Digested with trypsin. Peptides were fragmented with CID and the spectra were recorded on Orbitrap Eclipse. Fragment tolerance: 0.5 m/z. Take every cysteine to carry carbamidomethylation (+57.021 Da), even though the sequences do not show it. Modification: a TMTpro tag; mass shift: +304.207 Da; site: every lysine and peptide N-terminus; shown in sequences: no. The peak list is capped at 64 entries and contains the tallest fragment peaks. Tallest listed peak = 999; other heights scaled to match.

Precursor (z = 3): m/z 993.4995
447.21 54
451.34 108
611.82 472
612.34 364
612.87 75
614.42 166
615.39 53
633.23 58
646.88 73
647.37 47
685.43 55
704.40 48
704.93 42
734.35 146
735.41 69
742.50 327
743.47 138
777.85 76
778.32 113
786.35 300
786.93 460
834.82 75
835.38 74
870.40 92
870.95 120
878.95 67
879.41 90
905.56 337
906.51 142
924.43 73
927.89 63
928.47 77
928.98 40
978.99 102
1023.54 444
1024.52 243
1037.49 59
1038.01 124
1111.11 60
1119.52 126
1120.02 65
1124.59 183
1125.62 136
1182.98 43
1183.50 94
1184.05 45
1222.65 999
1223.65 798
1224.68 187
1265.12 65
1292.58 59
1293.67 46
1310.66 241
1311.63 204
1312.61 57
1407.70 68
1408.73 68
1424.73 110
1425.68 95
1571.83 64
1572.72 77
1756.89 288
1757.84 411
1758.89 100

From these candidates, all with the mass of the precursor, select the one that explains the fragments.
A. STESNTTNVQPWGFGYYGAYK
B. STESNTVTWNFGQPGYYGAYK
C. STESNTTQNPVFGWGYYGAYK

B fits best. b and y ions with a match: 9 for A, 20 for B and 9 for C.

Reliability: 99%
Fragment assignments: 1222.65 -> y8, 1223.65 -> y8 13C, 611.82 -> y8++, 1023.54 -> b7, 905.56 -> y5, 742.50 -> y4, 786.35 -> b11++, 1756.89 -> b13, 1024.52 -> b7 13C, 1310.66 -> b9, 1311.63 -> b9 13C, 1124.59 -> b8, 614.42 -> y2, 743.47 -> y4 13C, 1125.62 -> y7, 1119.52 -> b17++, 778.32 -> y11++, 1424.73 -> b10, 451.34 -> y1, 1425.68 -> b10 13C, 1183.50 -> b19++, 870.40 -> b13-H2O++ or b13-NH3++, 879.41 -> b13++, 1572.72 -> b11 13C, 834.82 -> y12++, 924.43 -> b6, 1571.83 -> b11, 1037.49 -> b16++, 1292.58 -> b9-H2O, 685.43 -> y3, 615.39 -> y2 13C